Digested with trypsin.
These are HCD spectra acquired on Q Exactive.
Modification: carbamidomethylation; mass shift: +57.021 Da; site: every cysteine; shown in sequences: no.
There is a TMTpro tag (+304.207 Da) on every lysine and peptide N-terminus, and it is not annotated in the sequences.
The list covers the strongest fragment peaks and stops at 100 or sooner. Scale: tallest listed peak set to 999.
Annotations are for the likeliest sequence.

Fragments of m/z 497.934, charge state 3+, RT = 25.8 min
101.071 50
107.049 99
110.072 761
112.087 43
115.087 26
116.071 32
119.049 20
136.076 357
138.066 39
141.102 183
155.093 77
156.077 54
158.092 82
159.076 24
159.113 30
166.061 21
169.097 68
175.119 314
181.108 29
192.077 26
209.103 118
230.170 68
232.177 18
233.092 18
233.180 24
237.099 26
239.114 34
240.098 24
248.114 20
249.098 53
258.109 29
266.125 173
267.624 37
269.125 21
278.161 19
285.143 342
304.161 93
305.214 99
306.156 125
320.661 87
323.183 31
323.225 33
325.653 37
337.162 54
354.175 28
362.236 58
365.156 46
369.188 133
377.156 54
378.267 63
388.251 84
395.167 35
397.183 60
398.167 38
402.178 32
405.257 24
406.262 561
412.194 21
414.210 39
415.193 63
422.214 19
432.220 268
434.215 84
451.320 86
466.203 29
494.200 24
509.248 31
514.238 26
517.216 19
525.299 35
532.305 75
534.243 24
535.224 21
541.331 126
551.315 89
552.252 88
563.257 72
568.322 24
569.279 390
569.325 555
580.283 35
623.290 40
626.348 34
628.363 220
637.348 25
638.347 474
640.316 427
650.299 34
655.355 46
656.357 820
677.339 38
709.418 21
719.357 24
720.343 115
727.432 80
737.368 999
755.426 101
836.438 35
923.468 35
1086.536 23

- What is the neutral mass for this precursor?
  The value is 1490.780 Da, the product of (m/z − 1.00728) and 3.

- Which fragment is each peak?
  imm(Q) 101.071
imm(H) 110.072
imm(R-NH3) 112.087
imm(Y) 136.076
PA-CO internal 141.102
y1-NH3 158.092
PA internal 169.097
y1 175.119
AH-CO internal 181.108
AH internal 209.103
QE-H2O internal 240.098
QE internal 258.109
HQ internal 266.125
y4++ 285.143
y2 304.161
whole tag 305.214
PAH internal 306.156
y5++ 320.661
AHQ internal 337.162
y6++ 369.188
HQE-H2O internal 377.156
a1 378.267
HQE internal 395.167
b1 406.262
y3-H2O 414.210
y3-NH3 415.193
y3 432.220
PAHQ internal 434.215
AHQE internal 466.203
a2 541.331
b2-H2O 551.315
y4-NH3 552.252
PAHQE internal 563.257
y4 569.279
b2 569.325
y5-NH3 623.290
a3 628.363
b3-H2O 638.347
y5 640.316
b3 656.357
y6-H2O 719.357
y6-NH3 720.343
a4 727.432
y6 737.368
b4 755.426
y7 836.438
y8 923.468
y9 1086.536

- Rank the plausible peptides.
  TYSVPAHQER
Confidence in the match: firm

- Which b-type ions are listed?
  b1, b2, b3 and b4.

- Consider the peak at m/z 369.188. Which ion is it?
  Ion y6++ is the peak at m/z 369.188: the last 6 residues (PAHQER), charge 2+.